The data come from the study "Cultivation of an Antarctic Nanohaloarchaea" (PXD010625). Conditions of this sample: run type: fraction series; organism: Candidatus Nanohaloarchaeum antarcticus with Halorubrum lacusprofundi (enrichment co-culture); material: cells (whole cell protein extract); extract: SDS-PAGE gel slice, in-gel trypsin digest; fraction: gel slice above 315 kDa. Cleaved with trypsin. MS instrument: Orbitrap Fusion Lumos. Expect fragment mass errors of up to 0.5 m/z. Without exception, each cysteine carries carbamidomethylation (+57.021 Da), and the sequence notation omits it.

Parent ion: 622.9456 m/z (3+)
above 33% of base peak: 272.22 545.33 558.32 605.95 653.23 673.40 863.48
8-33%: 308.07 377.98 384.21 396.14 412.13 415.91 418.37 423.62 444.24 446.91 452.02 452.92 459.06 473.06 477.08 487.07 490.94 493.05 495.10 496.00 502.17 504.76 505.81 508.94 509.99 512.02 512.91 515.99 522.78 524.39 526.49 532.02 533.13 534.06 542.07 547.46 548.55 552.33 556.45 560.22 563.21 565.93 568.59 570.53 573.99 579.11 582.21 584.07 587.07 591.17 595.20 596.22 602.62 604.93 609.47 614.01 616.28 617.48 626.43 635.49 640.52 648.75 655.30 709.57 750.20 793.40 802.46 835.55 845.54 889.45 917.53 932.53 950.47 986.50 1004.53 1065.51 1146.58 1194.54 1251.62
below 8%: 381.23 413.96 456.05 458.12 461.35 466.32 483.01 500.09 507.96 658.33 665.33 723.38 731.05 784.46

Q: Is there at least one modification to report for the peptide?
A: No, none to report.

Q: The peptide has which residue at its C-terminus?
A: Arginine (R)

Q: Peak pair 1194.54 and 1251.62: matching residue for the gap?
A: A difference of 57.08 is observed; it matches glycine (G), residue mass 57.02.

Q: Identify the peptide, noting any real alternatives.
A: TGNGAHDPLSDEGATGDPR
Probability correct: 99%
Alternatives: nothing close

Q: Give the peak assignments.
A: 272.22 [y2] | 444.24 [y4] | 545.33 [y5] | 616.28 [y6] | 673.40 [y7] | 802.46 [y8] | 917.53 [y9] | 1004.53 [y10] | 665.33 [y13^2+] | 653.23 [b7] | 863.48 [b9] | 950.47 [b10] | 1065.51 [b11] | 1194.54 [b12] | 1251.62 [b13] | 626.43 [b13^2+] | 784.46 [y8-H2O] | 384.21 [b5-NH3]

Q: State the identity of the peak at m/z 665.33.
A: That's y13^2+ at m/z 665.33, in other words the last 13 residues (DPLSDEGATGDPR), charge 2+.

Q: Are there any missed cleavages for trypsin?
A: No.